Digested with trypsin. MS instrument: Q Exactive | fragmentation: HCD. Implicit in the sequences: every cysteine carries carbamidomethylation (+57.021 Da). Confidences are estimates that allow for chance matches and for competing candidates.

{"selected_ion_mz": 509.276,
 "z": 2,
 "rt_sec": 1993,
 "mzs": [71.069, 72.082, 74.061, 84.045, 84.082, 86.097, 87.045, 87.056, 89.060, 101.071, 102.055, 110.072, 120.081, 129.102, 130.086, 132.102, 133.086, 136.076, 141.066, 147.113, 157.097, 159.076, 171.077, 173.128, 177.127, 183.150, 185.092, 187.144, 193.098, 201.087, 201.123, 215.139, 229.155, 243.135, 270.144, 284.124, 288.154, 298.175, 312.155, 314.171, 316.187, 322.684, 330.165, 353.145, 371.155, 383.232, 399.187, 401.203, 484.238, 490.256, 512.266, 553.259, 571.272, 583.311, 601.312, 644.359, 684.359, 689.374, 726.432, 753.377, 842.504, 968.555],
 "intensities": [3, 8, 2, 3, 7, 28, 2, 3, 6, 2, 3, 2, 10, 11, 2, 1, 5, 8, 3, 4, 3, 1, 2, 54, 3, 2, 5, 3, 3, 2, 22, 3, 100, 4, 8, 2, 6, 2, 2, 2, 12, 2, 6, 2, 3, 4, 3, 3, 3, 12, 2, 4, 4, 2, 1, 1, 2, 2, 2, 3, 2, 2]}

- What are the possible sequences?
  SLSLEATSPL
Est. probability: 99%

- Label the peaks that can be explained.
  Imm-T: 74.061
Imm-E-H2O: 84.045
Imm-L/I: 86.097
Imm-E: 102.055
y1: 132.102
internal SP-CO: 157.097
a2: 173.128
internal SP: 185.092
internal EA: 201.087
b2: 201.123
internal LE-CO: 215.139
y2: 229.155
internal LE: 243.135
b3-H2O: 270.144
b3: 288.154
y3-H2O: 298.175
internal SLE-H2O: 312.155
internal LEA: 314.171
y3: 316.187
internal SLE: 330.165
b4-H2O: 383.232
internal SLEA: 401.203
b6-H2O: 583.311
b7-H2O: 684.359

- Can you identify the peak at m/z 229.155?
  That peak, m/z 229.155, is y2: the last 2 residues (PL), charge 1+.

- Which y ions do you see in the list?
  y1, y2 and y3.